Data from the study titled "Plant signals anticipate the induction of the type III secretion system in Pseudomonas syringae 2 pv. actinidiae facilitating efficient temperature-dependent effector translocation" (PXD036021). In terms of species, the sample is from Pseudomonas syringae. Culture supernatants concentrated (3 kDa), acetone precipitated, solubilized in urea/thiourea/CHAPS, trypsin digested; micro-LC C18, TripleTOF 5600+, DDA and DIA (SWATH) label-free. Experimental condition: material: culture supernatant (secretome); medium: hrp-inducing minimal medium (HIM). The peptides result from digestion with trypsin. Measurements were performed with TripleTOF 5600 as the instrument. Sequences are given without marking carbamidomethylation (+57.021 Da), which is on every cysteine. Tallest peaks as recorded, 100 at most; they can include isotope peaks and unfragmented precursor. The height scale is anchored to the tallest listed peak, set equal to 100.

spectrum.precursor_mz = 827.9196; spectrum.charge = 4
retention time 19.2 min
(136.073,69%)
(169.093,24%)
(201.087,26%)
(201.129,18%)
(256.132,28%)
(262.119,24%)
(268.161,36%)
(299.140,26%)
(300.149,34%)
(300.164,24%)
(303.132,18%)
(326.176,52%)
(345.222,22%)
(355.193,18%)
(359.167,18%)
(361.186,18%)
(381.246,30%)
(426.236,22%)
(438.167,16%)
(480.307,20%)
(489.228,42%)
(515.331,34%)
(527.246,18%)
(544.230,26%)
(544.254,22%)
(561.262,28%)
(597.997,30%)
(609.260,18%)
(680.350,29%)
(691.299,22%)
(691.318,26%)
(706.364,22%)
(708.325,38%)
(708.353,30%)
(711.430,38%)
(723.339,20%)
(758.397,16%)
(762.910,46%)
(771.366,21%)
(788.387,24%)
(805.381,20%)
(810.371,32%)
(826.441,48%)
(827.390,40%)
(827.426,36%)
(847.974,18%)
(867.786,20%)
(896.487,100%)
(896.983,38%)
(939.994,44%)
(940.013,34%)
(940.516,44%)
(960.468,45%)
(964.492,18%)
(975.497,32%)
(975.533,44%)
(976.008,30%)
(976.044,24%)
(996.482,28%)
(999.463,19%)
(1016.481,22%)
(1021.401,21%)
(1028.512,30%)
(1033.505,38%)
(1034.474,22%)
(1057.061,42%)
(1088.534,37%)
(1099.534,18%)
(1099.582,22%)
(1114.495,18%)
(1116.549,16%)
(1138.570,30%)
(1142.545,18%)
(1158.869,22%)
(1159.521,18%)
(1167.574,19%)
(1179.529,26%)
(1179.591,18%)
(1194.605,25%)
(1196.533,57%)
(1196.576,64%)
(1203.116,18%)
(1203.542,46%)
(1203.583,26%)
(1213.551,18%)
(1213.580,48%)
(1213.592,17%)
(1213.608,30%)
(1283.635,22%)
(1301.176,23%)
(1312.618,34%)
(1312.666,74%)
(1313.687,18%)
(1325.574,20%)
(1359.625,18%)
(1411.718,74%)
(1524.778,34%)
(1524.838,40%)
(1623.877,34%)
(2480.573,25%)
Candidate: AEVFNFPVEYYASPAVIVVNASDDRIHSAK (high, 99%)
Molecular formula: C151H226N38O46
Theoretical neutral mass: 3307.6513 Da
Error: -0.6 ppm
Explained intensity: 42%
Bond coverage: 19 of 29
Annotated peaks:
b2: 201.087
int. ASP: 256.132
int. VFN: 361.186
b5-NH3: 544.230
b5: 561.262
y17+++: 597.997
b6-NH3: 691.318
y13++: 706.364
b6: 708.325
y6: 711.430
int. PVEYYA: 723.339
y14++: 762.910
b7: 805.381
y16++: 847.974
y24+++: 867.786
y17++: 896.487
y17++ M+1: 896.983
y18++: 940.013
y18++ M+1: 940.516
y19++: 975.533
b9-NH3: 1016.481
y9: 1028.512
b9: 1033.505
y20++: 1057.061
y10: 1099.534
y21++: 1138.570
b10-NH3: 1179.529
y22-NH3++: 1194.605
b10: 1196.576
y22++: 1203.116
y11: 1213.592
y24++: 1301.176
y12: 1312.666
b11: 1359.625
y13: 1411.718
y14: 1524.838
y15: 1623.877